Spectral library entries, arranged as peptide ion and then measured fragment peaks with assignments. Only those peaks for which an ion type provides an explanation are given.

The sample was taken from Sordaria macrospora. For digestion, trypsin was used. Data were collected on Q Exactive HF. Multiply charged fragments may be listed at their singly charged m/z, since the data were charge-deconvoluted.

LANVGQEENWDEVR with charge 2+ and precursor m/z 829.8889
mz:157.134, I:0.09, label:a2
mz:175.119, I:0.14, label:y1
mz:185.129, I:0.19, label:b2
mz:186.088, I:0.09, label:internal AN
mz:186.124, I:0.20, label:internal NV-CO
mz:201.124, I:0.59, label:internal EV-CO
mz:214.119, I:0.08, label:internal NV
mz:229.118, I:0.07, label:internal EV
mz:274.188, I:0.14, label:y2
mz:285.157, I:0.06, label:internal ANV
mz:299.172, I:0.52, label:b3
mz:370.245, I:0.13, label:a4
mz:398.243, I:0.06, label:b4
mz:403.230, I:0.15, label:y3
mz:518.258, I:0.12, label:y4
mz:704.336, I:0.11, label:y5
mz:818.380, I:0.20, label:y6
mz:947.423, I:0.23, label:y7
mz:1058.452, I:0.06, label:y8-H2O
mz:1076.467, I:0.31, label:y8
mz:1204.520, I:0.12, label:y9
mz:1244.530, I:0.06, label:y10-NH3
mz:1261.547, I:1.00, label:y10
mz:1360.614, I:0.15, label:y11
Estimated probability: 99%